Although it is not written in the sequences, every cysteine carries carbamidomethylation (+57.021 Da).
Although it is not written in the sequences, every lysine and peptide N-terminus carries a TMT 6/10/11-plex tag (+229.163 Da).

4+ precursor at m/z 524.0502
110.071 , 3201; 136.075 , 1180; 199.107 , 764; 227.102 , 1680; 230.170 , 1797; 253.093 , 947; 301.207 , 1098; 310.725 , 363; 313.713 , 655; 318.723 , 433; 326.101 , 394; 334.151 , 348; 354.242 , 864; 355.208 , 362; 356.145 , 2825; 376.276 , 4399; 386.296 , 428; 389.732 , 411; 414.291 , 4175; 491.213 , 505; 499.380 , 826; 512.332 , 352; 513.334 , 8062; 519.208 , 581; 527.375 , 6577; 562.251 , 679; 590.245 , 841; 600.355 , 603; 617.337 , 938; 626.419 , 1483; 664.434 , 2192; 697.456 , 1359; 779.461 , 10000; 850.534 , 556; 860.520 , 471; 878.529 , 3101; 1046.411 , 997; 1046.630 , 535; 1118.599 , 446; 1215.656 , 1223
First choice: ALIHDVPEEYAIHK - confident
Mods: only the fixed ones
Elemental formula: C91[13C]8H155N21[15N]2O26
Theoretical neutral mass: 2092.1723 Da
Precursor mass error: -0.3 ppm
Explained intensity: 90%
Cleavages seen: 12 of 13
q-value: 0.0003
Measured neutral mass: 2092.172 Da
Residues whose order the peaks leave open: none
Peak labels:
110.071 , 3201 <imm H>; 136.075 , 1180 <imm Y>; 199.107 , 764 <PE-CO internal>; 227.102 , 1680 <PE internal>; 230.170 , 1797 <cleaved tag>; 253.093 , 947 <HD internal>; 301.207 , 1098 <b1>; 310.725 , 363 <none>; 313.713 , 655 <y3++>; 318.723 , 433 <none>; 326.101 , 394 <none>; 334.151 , 348 <none>; 354.242 , 864 <none>; 355.208 , 362 <none>; 356.145 , 2825 <PEE internal>; 376.276 , 4399 <y1>; 386.296 , 428 <a2>; 389.732 , 411 <none>; 414.291 , 4175 <b2>; 491.213 , 505 <none>; 499.380 , 826 <a3>; 512.332 , 352 <none>; 513.334 , 8062 <y2>; 519.208 , 581 <PEEY internal>; 527.375 , 6577 <b3>; 562.251 , 679 <none>; 590.245 , 841 <PEEYA internal>; 600.355 , 603 <none>; 617.337 , 938 <b9++>; 626.419 , 1483 <y3>; 664.434 , 2192 <b4>; 697.456 , 1359 <y4>; 779.461 , 10000 <b5>; 850.534 , 556 <a6>; 860.520 , 471 <y5>; 878.529 , 3101 <b6>; 1046.411 , 997 <none>; 1046.630 , 535 <none>; 1118.599 , 446 <y7>; 1215.656 , 1223 <y8>

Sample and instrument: Digest: trypsin. Instrument = Orbitrap Fusion Lumos.